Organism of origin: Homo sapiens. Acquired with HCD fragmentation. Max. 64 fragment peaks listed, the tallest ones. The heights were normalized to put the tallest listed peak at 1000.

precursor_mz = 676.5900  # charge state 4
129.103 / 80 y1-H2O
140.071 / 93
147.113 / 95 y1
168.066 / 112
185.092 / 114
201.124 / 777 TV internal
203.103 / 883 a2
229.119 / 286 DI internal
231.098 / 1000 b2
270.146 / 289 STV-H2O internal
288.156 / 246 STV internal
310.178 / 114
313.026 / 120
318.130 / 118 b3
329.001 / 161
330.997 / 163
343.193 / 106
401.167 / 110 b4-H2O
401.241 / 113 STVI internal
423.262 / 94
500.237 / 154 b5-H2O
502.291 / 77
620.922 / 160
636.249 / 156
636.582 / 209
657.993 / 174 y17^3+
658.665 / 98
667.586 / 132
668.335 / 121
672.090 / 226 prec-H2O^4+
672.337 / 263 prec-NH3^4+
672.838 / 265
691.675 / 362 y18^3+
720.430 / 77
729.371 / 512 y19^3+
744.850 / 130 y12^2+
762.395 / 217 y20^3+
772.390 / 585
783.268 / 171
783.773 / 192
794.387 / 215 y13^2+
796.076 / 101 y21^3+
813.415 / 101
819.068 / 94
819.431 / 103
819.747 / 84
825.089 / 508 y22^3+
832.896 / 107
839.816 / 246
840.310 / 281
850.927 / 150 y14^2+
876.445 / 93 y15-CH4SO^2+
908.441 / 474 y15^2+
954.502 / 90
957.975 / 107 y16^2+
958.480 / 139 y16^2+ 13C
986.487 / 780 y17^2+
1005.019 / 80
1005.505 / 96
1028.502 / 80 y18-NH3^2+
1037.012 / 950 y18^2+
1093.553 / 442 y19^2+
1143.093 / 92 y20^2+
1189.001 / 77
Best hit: TESTVITGVDIVM(+15.99)NHHLQETSFTK
Reliability: 0.99
Molecular formula: C116H187N31O41S; Calculated mass: 2702.3221 Da; Precursor error: +3.2 ppm; Source protein: Translationally-controlled tumor protein (TPT1, P13693); Species: Homo sapiens; Neutral mass: 2702.331 Da; Order taken from the database: T1-E2, M13-T23